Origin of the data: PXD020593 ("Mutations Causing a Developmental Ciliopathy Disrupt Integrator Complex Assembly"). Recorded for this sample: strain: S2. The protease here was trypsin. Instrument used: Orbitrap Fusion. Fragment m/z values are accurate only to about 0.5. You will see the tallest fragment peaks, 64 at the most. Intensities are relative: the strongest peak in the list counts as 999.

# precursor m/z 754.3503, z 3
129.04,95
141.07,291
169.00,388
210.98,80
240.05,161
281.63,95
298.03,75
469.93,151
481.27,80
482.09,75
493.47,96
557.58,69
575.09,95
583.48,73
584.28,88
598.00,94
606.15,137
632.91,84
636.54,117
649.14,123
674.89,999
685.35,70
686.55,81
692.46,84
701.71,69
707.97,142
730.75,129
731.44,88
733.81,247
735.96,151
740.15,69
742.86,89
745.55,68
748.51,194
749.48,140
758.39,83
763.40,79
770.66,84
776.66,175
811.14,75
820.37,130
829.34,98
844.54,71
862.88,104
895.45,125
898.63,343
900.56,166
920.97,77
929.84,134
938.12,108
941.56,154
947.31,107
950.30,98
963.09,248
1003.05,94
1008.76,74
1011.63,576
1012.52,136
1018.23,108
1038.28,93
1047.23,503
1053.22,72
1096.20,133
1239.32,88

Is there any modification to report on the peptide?
None to report.

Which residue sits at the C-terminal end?
K, lysine.

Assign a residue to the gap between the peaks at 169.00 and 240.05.
The peaks are 71.05 apart, matching alanine (A) with residue mass 71.04.

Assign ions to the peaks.
129.04	y1-H2O
141.07	a2
169.00	b2
240.05	b3
584.28	y11++
649.14	y12++
674.89	y20+++
862.88	y17++
898.63	y18++
963.09	y19++
1011.63	y20++
1047.23	y21++

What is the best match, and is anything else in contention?
- APAPEAGDGKAENGSGEKMETSK 99%

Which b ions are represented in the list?
b2 and b3.

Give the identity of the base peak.
The ion observed at m/z 674.89 is y20+++. It represents the last 20 residues (PEAGDGKAENGSGEKMETSK), charge 3+.